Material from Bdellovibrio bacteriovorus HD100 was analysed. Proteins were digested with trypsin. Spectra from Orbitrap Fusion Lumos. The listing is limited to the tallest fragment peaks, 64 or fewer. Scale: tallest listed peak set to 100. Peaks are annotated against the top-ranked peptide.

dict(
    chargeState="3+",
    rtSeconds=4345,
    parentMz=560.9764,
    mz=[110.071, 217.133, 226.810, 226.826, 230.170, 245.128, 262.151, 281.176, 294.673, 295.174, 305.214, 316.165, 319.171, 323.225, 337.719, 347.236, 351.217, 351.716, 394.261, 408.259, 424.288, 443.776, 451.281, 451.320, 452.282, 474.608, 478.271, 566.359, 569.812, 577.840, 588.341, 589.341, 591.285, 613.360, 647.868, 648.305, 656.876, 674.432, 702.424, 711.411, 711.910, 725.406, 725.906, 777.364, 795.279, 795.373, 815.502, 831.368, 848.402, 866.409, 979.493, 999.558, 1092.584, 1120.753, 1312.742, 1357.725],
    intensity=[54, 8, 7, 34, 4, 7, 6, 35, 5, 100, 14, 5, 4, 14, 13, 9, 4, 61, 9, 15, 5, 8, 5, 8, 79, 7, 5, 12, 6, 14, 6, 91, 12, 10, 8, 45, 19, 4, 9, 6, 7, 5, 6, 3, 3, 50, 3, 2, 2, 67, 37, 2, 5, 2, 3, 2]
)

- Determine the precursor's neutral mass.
  1679.907 Da, obtained as 3 × (m/z − 1.00728).

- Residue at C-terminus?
  Arginine (R).

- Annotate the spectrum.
  imm. H 110.071
y_2 262.151
b_2 2+ 295.174
intact tag 305.214
y_3 319.171
b_3 2+ 351.716
b_4 2+ 408.259
a_1 424.288
b_5 2+ 443.776
b_1 452.282
b_2 589.341
y_6 591.285
y_7 648.305
a_3 674.432
b_3 702.424
y_8-H2O 777.364
y_8 795.373
b_4 815.502
y_9-H2O 848.402
y_9 866.409
y_10 979.493
y_11 1092.584

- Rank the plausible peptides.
  [TMTpro]-FHLLAFGGSQGSR
Assignment confidence: very high

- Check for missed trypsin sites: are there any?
  None.

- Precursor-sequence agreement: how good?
  +0.3 ppm, based on a calculated m/z of 560.9762.